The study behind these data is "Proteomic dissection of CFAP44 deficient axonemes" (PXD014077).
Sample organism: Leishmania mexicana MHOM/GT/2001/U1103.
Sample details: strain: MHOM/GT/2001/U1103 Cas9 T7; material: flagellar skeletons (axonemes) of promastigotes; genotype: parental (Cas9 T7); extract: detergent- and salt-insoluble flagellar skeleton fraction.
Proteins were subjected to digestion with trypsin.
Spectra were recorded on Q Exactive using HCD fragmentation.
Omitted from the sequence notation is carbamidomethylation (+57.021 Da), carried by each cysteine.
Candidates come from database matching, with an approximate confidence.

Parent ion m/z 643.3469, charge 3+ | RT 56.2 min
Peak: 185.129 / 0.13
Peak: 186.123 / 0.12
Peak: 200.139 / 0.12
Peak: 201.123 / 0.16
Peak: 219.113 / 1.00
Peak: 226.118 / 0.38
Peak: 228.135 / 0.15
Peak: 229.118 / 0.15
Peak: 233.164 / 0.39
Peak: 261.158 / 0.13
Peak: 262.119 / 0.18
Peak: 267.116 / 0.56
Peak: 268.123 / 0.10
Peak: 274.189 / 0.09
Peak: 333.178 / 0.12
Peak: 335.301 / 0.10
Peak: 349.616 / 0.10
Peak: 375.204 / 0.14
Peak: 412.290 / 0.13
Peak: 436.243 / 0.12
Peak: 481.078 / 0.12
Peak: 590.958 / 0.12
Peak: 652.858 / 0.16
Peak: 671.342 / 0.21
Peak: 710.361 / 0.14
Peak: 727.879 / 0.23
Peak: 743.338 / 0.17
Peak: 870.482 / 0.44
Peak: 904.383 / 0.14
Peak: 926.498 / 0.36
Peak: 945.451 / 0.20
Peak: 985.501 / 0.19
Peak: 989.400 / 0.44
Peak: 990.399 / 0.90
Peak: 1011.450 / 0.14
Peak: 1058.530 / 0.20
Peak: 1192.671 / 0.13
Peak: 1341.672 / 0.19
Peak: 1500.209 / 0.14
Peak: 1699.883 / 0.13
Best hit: IFNVLGDAIDQRGPVGEK - fairly high
Modifications: none; Formula: C85H138N24O27; Matched intensity: 26%; Bonds covered: 7 of 17; Precursor neutral mass: 1927.019 Da; Order not shown by the fragments: I1-F2, G6-I9, Q11-V15, G16-K18
What each peak is: 233.164 [a2], 261.158 [b2], 333.178 [y3], 375.204 [b3], 671.342 [y13^2], 727.879 [y14^2], 870.482 [y8], 926.498 [b9-NH3], 985.501 [y9], 1341.672 [y13]